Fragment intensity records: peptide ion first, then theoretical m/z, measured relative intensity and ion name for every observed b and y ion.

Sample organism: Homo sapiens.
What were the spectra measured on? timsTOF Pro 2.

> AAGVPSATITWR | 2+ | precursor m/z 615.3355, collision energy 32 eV
mz[200.103]=22.4(b3) mz[299.171]=3.9(b4) mz[361.198]=8.6(y2) mz[462.246]=25.1(y3)
mz[554.293]=40.8(b7) mz[676.378]=13.7(y5) mz[747.415]=24.7(y6) mz[834.447]=27.1(y7)
mz[869.473]=3.9(b10) mz[931.500]=100.0(y8) mz[1087.589]=3.9(y10)

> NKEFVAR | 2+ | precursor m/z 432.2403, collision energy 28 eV
mz[246.156]=59.7(y2) mz[345.224]=35.8(y3) mz[372.188]=58.2(b3) mz[492.293]=100.0(y4)
mz[621.336]=97.0(y5)

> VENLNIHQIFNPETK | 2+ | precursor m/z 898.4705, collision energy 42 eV
mz[456.245]=49.1(b4) mz[474.256]=88.1(y4) mz[570.288]=100.0(b5) mz[683.372]=16.9(b6)
mz[735.367]=16.9(y6) mz[820.431]=18.6(b7) mz[848.451]=42.4(y7) mz[948.490]=81.3(b8)
mz[976.510]=47.5(y8) mz[1061.574]=20.3(b9) mz[1113.569]=86.4(y9) mz[1208.642]=40.7(b10)
mz[1226.653]=40.7(y10) mz[1340.696]=50.8(y11) mz[1548.781]=100.0(b13)